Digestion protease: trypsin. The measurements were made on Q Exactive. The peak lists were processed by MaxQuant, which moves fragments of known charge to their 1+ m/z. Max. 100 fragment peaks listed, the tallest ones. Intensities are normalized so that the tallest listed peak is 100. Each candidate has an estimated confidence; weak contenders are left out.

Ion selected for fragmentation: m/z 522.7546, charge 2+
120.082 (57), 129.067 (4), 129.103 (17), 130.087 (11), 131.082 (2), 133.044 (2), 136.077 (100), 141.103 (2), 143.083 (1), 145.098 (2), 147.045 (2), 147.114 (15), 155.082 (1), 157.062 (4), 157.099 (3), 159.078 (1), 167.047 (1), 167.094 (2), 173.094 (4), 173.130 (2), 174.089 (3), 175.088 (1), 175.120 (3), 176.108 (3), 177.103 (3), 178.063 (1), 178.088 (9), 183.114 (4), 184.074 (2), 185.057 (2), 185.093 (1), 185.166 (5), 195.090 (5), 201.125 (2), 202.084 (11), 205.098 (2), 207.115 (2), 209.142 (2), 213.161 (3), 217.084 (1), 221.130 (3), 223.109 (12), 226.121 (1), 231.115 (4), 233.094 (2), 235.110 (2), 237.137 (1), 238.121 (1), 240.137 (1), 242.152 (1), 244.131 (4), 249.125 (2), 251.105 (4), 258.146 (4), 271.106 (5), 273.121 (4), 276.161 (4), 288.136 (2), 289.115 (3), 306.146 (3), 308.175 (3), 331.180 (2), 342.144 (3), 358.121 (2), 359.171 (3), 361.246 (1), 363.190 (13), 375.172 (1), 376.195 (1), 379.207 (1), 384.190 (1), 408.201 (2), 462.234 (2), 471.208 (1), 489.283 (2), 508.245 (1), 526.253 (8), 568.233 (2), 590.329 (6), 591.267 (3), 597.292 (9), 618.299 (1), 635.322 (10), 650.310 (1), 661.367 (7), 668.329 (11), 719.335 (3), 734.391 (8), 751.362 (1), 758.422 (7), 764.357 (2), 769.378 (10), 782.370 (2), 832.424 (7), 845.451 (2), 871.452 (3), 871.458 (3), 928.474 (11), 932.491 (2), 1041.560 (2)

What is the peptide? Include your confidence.
AGFTAAYSEK (0.99)

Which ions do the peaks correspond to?
136.077 [immonium Y], 120.082 [immonium F], 129.103 [y1-18], 147.114 [y1], 363.190 [y3], 223.109 [int(YS-28)], 668.329 [y6], 130.087 [y1-17], 769.378 [y7], 597.292 [y5], 526.253 [y4], 173.094 [int(TA)], 251.105 [int(YS)], 244.131 [int(TAA)], 258.146 [y2-18], 231.115 [int(FT-18)], 129.067 [b2], 276.161 [y2], 177.103 [int(GF-28)], 221.130 [int(FT-28)], 306.146 [int(GFT)], 359.171 [b4-18], 249.125 [int(FT)], 288.136 [int(GFT-18)], 205.098 [int(GF)], 233.094 [int(YS-18)], 207.115 [int(AY-28)], 235.110 [int(AY)], 145.098 [int(TA-28)], 217.084 [int(SE)], 155.082 [int(TA-18)], 226.121 [int(TAA-18)], 751.362 [y7-18], 508.245 [y4-18], 143.083 [int(AA)]

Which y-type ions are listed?
y1, y2, y3, y4, y5, y6 and y7.

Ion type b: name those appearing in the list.
b2.

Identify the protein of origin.
Cation-independent mannose-6-phosphate receptor (IGF2R, P11717), residues 1536 to 1545.